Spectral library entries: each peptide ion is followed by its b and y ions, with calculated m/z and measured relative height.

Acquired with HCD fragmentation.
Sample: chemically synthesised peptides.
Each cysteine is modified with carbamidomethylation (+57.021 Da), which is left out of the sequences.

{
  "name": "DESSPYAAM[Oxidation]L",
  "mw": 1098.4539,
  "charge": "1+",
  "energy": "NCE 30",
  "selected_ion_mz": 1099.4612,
  "masses": [245.077,279.137,350.174,421.212,679.257,681.328,750.294,821.331],
  "heights": [14.0,33.0,24.0,13.0,6.0,100.0,15.0,16.0],
  "assignment": ["b2","y2","y3","y4","b6","y6","b7","b8"]
}

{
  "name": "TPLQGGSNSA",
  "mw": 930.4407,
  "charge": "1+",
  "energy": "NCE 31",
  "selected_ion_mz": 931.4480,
  "masses": [199.108,312.192,440.250,497.272,554.293,620.263,641.325,733.348,755.368,830.400,842.400],
  "heights": [38.0,63.0,100.0,22.0,10.0,29.0,17.0,13.0,27.0,36.0,21.0],
  "assignment": ["b2","b3","b4","b5","b6","y7","b7","y8","b8","y9","b9"]
}

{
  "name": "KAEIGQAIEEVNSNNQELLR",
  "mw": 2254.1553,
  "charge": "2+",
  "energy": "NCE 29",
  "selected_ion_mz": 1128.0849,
  "masses": [175.119,200.139,288.203,329.182,401.287,442.266,530.330,627.346,641.836,658.388,698.383,772.431,811.467,886.474,940.510,973.506,1064.037,1069.552,1087.549,1168.621,1186.617,1282.664,1315.660,1444.703,1557.787,1628.824],
  "heights": [50.9,11.3,20.8,45.3,28.3,58.5,11.3,41.5,3.8,13.2,69.8,17.0,84.9,24.5,37.7,49.0,7.6,39.6,100.0,37.7,54.7,13.2,43.4,56.6,17.0,5.7],
  "assignment": ["y1","b2","y2","b3","y3","b4","y4","b6","b12(2+)","y5","b7","y6","b8","y7","b9","y8","y19(2+)","b10","y9","b11","y10","b12","y11","y12","y13","y14"]
}

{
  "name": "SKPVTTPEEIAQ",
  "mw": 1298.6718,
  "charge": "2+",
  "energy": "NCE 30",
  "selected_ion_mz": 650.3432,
  "masses": [147.076,216.134,218.114,331.198,412.255,420.727,460.240,485.248,513.303,541.790,577.309,614.351,686.336,787.383,840.446,888.431,969.489,1082.573,1084.552,1153.610],
  "heights": [100.0,22.0,78.0,4.0,5.0,2.0,2.0,12.0,6.0,5.0,3.0,16.0,18.0,5.0,7.0,1.0,43.0,29.0,7.0,28.0],
  "assignment": ["y1","b2","y2","y3","b4","b8(2+)","y4","b9(2+)","b5","b10(2+)","b11(2+)","b6","y6","y7","b8","y8","b9","b10","y10","b11"]
}

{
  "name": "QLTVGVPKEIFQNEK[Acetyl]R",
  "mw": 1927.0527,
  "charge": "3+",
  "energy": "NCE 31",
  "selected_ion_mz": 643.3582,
  "masses": [175.119,242.150,343.198,345.224,432.222,474.267,588.310,617.333,665.859,715.394,716.369,743.904,793.438,843.962,863.437,900.504,976.521,1105.564,1233.659,1330.711],
  "heights": [5.0,10.0,3.0,8.0,1.0,4.0,17.0,6.0,100.0,6.0,18.0,30.0,14.0,30.0,32.0,3.0,17.0,20.0,4.0,21.0],
  "assignment": ["y1","b2","b3","y2","y6(2+)","y3","y4","y9(2+)","y10(2+)","y11(2+)","y5","y12(2+)","y13(2+)","y14(2+)","y6","y15(2+)","y7","y8","y9","y10"]
}

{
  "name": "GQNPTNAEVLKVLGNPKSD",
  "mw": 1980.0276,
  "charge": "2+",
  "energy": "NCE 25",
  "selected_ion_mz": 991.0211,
  "masses": [186.087,300.130,446.225,560.267,617.289,683.311,730.373,829.441,841.460,880.986,898.481,911.422,924.502,957.536,1024.506,1070.620,1169.689,1251.669,1298.731,1364.753,1369.769,1483.812,1535.818,1681.912],
  "heights": [14.0,11.0,50.0,10.0,26.0,7.0,20.0,18.0,100.0,9.0,55.0,10.0,30.0,14.0,7.0,16.0,11.0,15.0,15.0,18.0,8.0,8.0,14.0,10.0],
  "assignment": ["b2","b3","y4","y5","y6","b7","y7","y8","y16(2+)","b17(2+)","y17(2+)","b9","b18(2+)","y9","b10","y10","y11","b12","y12","b13","y13","y14","b15","y16"]
}

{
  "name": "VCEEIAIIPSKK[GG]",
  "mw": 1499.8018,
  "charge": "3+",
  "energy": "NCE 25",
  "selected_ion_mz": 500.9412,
  "masses": [260.106,261.156,287.171,343.713,389.149,389.251,476.283,518.192,573.336,631.276,686.420,702.313,799.504,815.397],
  "heights": [2.0,1.0,28.0,5.0,1.0,3.0,3.0,3.0,100.0,6.0,9.0,39.0,2.0,29.0],
  "assignment": ["b2","y1","y4(2+)","y5(2+)","b3","y2","y3","b4","y4","b5","y5","b6","y6","b7"]
}

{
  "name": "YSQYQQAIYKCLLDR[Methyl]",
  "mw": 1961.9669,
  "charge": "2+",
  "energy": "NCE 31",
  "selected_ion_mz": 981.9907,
  "masses": [189.135,251.103,304.162,379.161,417.246,530.330,542.225,647.353,670.283,690.360,711.382,792.914,798.342,818.455,856.943,869.379,900.459,981.519,1094.603,1165.640,1293.698,1421.757,1584.820,1774.847],
  "heights": [33.0,2.0,6.0,25.0,6.0,7.0,14.0,5.0,7.0,33.0,11.0,31.0,8.0,28.0,17.0,11.0,24.0,100.0,52.0,66.0,52.0,32.0,15.0,3.0],
  "assignment": ["y1","b2","y2","b3","y3","y4","b4","y10(2+)","b5","y5","y11(2+)","y12(2+)","b6","y6","y13(2+)","b7","y14(2+)","y7","y8","y9","y10","y11","y12","b14"]
}

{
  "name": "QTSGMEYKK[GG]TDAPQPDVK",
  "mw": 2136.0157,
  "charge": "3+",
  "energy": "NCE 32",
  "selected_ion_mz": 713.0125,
  "masses": [147.113,230.114,246.181,458.261,670.862,683.372,752.394,754.409,816.915,869.436,910.946,954.462,970.484,1004.986,1212.622],
  "heights": [38.0,18.0,70.0,100.0,13.0,72.0,24.0,41.0,15.0,33.0,12.0,34.0,40.0,12.0,19.0],
  "assignment": ["y1","b2","y2","y4","y11(2+)","y6","y12(2+)","y7","y13(2+)","y8","y15(2+)","y16(2+)","y9","y17(2+)","y10"]
}